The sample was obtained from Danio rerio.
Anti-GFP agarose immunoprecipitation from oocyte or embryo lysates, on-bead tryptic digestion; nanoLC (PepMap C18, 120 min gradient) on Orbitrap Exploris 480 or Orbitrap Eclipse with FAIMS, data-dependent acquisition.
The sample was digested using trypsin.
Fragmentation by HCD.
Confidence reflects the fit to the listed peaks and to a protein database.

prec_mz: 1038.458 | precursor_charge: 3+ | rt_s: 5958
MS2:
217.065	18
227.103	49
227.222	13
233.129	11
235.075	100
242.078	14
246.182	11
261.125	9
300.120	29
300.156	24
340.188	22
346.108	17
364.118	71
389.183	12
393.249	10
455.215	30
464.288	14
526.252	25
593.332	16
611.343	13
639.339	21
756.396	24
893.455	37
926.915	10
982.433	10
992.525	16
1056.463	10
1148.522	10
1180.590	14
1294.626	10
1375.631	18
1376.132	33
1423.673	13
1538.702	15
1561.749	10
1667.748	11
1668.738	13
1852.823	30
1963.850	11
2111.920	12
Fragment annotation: y2 +VK 246.182, y3 +F 393.249, y4 +A 464.288, y5 +E 593.332, y6 +Y 756.396, y7 +H 893.455, y8 +V 992.525, y10 +GM 1180.590, y11 +N 1294.626, y12 +E 1423.673, y13 +D 1538.702, y14 +E 1667.748, y16 +GQ 1852.823, y16(2+) 926.915, y18 +MQ 2111.920, y18(2+) 1056.463, y20(2+) +AL 1148.522, y24(2+) 1375.631, b2 +M(ox)S 235.075, b3 +E 364.118, y17-NH3 1963.850, y17-NH3(2+) 982.433, b2-H2O 217.065, b3-CH4SO 300.120, b3-H2O 346.108, int. EP 227.103, int. IDA 300.156, int. PEI 340.188, int. PEID 455.215, int. PEIDA 526.252, int. PEIDAL 639.339, y24(2+) isotope 1376.132, y14 isotope 1668.738
Proposed sequence: M(ox)SEPEIDALMQGQEDENGMVHYEAFVK
Confidence: 0.99
Other possibilities: none
Mods: oxidation on M1; Monoisotopic mass: 3112.3464 Da; Matched intensity: 90%; Cleavages seen: 17 of 26; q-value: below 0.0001; Species: Danio rerio; Measured neutral mass: 3112.352 Da; Order not shown by the fragments: M1-S2, P4-D7, A8-L9, M10-Q11, G12-Q13, G18-M19, V26-K27